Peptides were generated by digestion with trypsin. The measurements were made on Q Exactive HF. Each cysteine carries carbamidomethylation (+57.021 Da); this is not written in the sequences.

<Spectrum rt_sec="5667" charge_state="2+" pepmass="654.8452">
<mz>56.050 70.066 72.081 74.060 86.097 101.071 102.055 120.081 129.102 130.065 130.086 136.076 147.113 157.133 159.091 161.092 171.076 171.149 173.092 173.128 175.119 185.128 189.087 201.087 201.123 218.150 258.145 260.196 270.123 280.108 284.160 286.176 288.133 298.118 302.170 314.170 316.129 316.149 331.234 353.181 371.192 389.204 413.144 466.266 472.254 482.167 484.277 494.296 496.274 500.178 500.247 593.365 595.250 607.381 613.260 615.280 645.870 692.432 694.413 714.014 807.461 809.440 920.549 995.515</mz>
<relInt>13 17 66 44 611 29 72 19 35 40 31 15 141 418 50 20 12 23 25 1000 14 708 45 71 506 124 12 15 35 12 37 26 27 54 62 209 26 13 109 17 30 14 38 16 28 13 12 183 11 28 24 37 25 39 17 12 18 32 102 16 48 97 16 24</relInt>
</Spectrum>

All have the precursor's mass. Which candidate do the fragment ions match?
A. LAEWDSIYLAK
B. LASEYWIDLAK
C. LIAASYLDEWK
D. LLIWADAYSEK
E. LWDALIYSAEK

Choice A, LAEWDSIYLAK. Per candidate, the matched b and y ions number 12 for A, 4 for B, 1 for C, 1 for D and 1 for E.

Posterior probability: 99%
Explained peaks: 86.097 (Imm-L/I), 102.055 (Imm-E), 129.102 (y1-H2O+), 130.086 (y1-NH3+), 136.076 (Imm-Y), 147.113 (y1+), 157.133 (a2+), 159.091 (Imm-W), 173.092 (AE-CO internal), 185.128 (b2+), 201.087 (AE internal), 201.123 (y2-NH3+), 218.150 (y2+), 286.176 (a3+), 288.133 (EW-CO internal), 298.118 (EW-H2O internal), 314.170 (b3+), 316.129 (EW internal), 316.149 (DSI internal), 331.234 (y3+), 472.254 (a4+), 494.296 (y4+), 500.247 (b4+), 607.381 (y5+), 615.280 (b5+), 694.413 (y6+), 809.440 (y7+), 995.515 (y8+)